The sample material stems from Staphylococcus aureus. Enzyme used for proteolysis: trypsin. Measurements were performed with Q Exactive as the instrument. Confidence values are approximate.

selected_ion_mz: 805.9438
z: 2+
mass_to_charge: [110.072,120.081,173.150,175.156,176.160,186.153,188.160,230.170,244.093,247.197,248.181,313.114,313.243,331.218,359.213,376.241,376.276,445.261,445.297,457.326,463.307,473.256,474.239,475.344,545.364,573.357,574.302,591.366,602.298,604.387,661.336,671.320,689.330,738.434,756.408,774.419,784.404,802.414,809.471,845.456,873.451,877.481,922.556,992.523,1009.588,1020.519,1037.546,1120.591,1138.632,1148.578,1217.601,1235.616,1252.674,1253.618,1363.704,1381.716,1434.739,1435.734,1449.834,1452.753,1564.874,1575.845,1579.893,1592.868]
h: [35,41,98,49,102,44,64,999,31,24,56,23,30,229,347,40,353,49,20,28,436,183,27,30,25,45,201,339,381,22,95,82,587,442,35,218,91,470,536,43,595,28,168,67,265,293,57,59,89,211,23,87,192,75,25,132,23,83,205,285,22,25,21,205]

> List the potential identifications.
(tmt)-ENESIAFQSK(tmt) - secure, 99%

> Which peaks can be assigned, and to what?
230.170 -> cleaved tag, 873.451 -> b(6), 689.330 -> b(4), 809.471 -> y(5), 802.414 -> b(5), 738.434 -> y(4), 463.307 -> y(2), 602.298 -> b(3), 376.276 -> y(1), 359.213 -> b(1), 591.366 -> y(3), 1020.519 -> b(7), 1009.588 -> y(7), 331.218 -> a(1), 774.419 -> a(5), 1148.578 -> b(8), 574.302 -> a(3), 1252.674 -> y(9), 473.256 -> b(2), 922.556 -> y(6), 661.336 -> a(4), 784.404 -> b(5)-H2O, 1138.632 -> y(8), 1235.616 -> b(9), 671.320 -> b(4)-H2O, 992.523 -> a(7), 1120.591 -> a(8), 445.261 -> a(2), 573.357 -> y(3)-H2O, 845.456 -> a(6), 120.081 -> Imm-F, 244.093 -> internal NE, 1217.601 -> b(9)-H2O, 445.297 -> y(2)-H2O

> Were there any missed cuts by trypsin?
There are none.

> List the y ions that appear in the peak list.
y1, y2, y3, y4, y5, y6, y7, y8 and y9.

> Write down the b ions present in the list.
b1, b2, b3, b4, b5, b6, b7, b8 and b9.